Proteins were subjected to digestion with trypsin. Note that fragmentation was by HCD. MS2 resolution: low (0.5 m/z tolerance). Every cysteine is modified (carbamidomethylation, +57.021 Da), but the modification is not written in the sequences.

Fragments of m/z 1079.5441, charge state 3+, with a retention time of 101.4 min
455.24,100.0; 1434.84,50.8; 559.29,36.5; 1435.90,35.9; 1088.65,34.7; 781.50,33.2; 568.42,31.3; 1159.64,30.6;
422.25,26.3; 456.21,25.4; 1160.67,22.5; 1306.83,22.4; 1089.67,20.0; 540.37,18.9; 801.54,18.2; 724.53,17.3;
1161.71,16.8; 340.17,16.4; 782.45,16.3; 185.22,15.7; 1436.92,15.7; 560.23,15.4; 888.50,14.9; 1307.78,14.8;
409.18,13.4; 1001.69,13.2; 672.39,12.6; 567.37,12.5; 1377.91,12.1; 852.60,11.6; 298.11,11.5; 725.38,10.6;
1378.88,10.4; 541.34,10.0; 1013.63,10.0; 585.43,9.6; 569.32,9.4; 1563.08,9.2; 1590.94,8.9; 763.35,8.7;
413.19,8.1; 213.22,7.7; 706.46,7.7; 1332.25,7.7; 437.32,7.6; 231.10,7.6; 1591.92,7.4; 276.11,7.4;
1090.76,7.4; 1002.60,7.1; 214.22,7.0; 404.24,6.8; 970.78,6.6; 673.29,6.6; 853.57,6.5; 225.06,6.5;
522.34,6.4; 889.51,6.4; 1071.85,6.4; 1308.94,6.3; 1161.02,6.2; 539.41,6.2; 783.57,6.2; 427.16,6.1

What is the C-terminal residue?
Lysine [K].

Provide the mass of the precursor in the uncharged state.
3235.610 Da, obtained as 3 × (m/z − 1.00728).

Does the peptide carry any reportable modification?
The answer is no.

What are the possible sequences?
VLDTFSEGLKQLDDLKGAFASLSELHCDK
Conf.: firm, 99%

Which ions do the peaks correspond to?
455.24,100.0 [none]; 1434.84,50.8 [y13]; 559.29,36.5 [y4]; 1435.90,35.9 [y13 13C]; 1088.65,34.7 [y9]; 781.50,33.2 [b14++]; 568.42,31.3 [none]; 1159.64,30.6 [y10];
422.25,26.3 [y3]; 456.21,25.4 [none]; 1160.67,22.5 [y10 13C]; 1306.83,22.4 [y11]; 1089.67,20.0 [y9 13C]; 540.37,18.9 [none]; 801.54,18.2 [y6]; 724.53,17.3 [none];
1161.71,16.8 [none]; 340.17,16.4 [none]; 782.45,16.3 [none]; 185.22,15.7 [a2]; 1436.92,15.7 [none]; 560.23,15.4 [y4 13C]; 888.50,14.9 [y7]; 1307.78,14.8 [y11 13C];
409.18,13.4 [none]; 1001.69,13.2 [y8 or y18-NH3++]; 672.39,12.6 [y5]; 567.37,12.5 [none]; 1377.91,12.1 [y12]; 852.60,11.6 [none]; 298.11,11.5 [none]; 725.38,10.6 [none];
1378.88,10.4 [y12 13C]; 541.34,10.0 [none]; 1013.63,10.0 [none]; 585.43,9.6 [none]; 569.32,9.4 [none]; 1563.08,9.2 [none]; 1590.94,8.9 [none]; 763.35,8.7 [none];
413.19,8.1 [none]; 213.22,7.7 [b2]; 706.46,7.7 [none]; 1332.25,7.7 [none]; 437.32,7.6 [none]; 231.10,7.6 [none]; 1591.92,7.4 [none]; 276.11,7.4 [none];
1090.76,7.4 [none]; 1002.60,7.1 [none]; 214.22,7.0 [none]; 404.24,6.8 [y3-H2O]; 970.78,6.6 [y26+++]; 673.29,6.6 [y5 13C]; 853.57,6.5 [none]; 225.06,6.5 [none];
522.34,6.4 [none]; 889.51,6.4 [y7 13C]; 1071.85,6.4 [none]; 1308.94,6.3 [none]; 1161.02,6.2 [none]; 539.41,6.2 [none]; 783.57,6.2 [none]; 427.16,6.1 [none]

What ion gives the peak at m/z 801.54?
Ion y6 is the peak at m/z 801.54: the last 6 residues (ELHCDK), charge 1+.

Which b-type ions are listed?
b2 and b14.